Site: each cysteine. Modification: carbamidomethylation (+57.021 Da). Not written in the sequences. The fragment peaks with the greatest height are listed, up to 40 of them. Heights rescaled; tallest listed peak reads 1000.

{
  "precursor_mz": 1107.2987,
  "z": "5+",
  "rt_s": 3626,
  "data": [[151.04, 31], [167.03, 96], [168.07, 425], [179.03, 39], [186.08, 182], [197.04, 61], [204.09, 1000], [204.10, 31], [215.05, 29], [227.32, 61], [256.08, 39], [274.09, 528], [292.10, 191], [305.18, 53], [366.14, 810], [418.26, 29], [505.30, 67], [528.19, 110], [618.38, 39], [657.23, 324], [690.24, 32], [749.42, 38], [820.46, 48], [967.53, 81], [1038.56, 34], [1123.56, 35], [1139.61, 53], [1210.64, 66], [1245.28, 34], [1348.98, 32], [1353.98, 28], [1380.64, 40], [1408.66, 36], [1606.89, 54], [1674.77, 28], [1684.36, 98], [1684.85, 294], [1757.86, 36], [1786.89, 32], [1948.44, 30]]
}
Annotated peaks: no assignments
Peptide: no peptide assigned
Precursor neutral mass: 5531.457 Da

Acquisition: Recorded for this sample: material: plasma. Proteins were digested with trypsin. Fragment ions were generated by HCD.